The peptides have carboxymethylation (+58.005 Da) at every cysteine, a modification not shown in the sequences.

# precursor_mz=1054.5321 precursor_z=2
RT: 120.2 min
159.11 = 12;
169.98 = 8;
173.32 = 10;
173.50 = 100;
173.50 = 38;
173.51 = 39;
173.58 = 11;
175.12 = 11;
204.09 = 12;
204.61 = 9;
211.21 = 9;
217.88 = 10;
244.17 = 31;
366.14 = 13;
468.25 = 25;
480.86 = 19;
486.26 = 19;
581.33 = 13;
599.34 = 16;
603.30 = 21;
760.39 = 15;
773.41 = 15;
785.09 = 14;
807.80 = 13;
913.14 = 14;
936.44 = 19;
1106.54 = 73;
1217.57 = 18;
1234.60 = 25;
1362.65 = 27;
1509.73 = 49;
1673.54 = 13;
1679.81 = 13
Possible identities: {"SVIEGLFQQGLM[+31.9898]GIETEPK": 0.90}
Chemical formula: C92H150N22O32S
Calculated mass: 2107.0507 Da
Mass error: -0.5 ppm
Share of listed intensity explained: 51%
Backbone bonds with an ion: 10 of 18
Observed mass: 2107.050 Da
Order not shown by the fragments: S1-E4, G10-L11, G13-I14, E15-E17, P18-K19
Fragment assignments:
1106.54	y10
1509.73	y13
244.17	y2
1362.65	y12
468.25	b5-H2O
1234.60	y11
603.30	y5
486.26	b5
936.44	y8
1217.57	y11-NH3
599.34	b6
773.41	y7
581.33	b6-H2O
1679.81	y15
159.11	a2

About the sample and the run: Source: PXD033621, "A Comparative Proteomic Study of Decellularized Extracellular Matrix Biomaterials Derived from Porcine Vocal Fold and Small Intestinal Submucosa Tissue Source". Taxonomy: Sus scrofa. The study compares the proteomes of decellularized extracellular matrix (dECM) biomaterials from two porcine tissue sources. Native vocal fold tissue, vocal fold dECM, and a commercial small intestinal submucosa dECM were each analysed in six runs. Sample conditions: material: small intestinal submucosa; treatment: decellularized (commercial). The proteins had been digested by trypsin. Instrument used: Orbitrap Fusion.